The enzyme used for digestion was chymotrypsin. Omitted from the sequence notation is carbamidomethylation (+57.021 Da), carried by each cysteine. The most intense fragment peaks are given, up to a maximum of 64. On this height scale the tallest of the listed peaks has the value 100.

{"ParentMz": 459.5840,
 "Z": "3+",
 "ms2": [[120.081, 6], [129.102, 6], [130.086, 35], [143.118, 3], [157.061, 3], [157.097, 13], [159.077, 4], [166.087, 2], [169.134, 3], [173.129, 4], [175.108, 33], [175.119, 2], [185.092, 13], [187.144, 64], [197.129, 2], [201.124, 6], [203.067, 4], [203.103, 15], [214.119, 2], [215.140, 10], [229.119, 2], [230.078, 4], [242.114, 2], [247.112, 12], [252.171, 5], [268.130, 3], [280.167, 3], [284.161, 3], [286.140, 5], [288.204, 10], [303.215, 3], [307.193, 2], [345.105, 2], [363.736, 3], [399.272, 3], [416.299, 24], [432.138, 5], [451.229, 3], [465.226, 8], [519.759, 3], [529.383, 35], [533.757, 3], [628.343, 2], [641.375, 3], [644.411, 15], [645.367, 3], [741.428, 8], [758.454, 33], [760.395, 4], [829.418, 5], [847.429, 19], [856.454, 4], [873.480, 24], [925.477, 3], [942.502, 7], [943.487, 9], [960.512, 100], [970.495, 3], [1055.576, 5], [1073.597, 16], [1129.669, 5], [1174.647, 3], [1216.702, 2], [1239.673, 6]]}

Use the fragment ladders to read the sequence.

Precursor at m/z 459.5840 and 3+, hence neutral mass 1375.730 Da.

Here is the y series, read from the C-terminus and starting from water plus a proton (19.018):
y2 288.204: +269.186 = a gap that could be L/I + R
y3 416.299: +128.095 = K
y4 529.383: +113.084 = L/I
y5 644.411: +115.028 = D
y6 758.454: +114.043 = N
y7 873.480: +115.026 = D
y8 960.512: +87.032 = S
y9 1073.597: +113.085 = L/I
y10 1174.647: +101.050 = T
From the last y ion to the intact peptide (MH+): 202.09 = a gap that could be A + M, or T + T

These steps get as far as [202.09 Da]TLSDNDLK[269.186 Da], leaving the gaps open. Leu and Ile weigh the same, so both are written L.

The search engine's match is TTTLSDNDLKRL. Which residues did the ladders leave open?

202.09: TT, 202.095 by calculation
269.186: RL, 269.185 by calculation
The peptide's calculated mass is 1375.731 Da.

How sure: almost certain, 99%
Ion assignments: 173.129 [internal LS-CO], 175.108 [a2], 185.092 [b2-H2O], 187.144 [internal TL-CO], 197.129 [internal TL-H2O], 201.124 [internal LS], 203.067 [internal SD], 203.103 [b2], 215.140 [internal TL], 229.119 [internal DL], 230.078 [internal DN], 286.140 [b3-H2O], 288.204 [y2], 345.105 [internal DND], 399.272 [y3-NH3], 416.299 [y3], 432.138 [internal SDND], 529.383 [y4], 644.411 [y5], 741.428 [y6-NH3], 758.454 [y6], 856.454 [y7-NH3], 873.480 [y7], 942.502 [y8-H2O], 943.487 [y8-NH3], 960.512 [y8], 1073.597 [y9], 1174.647 [y10]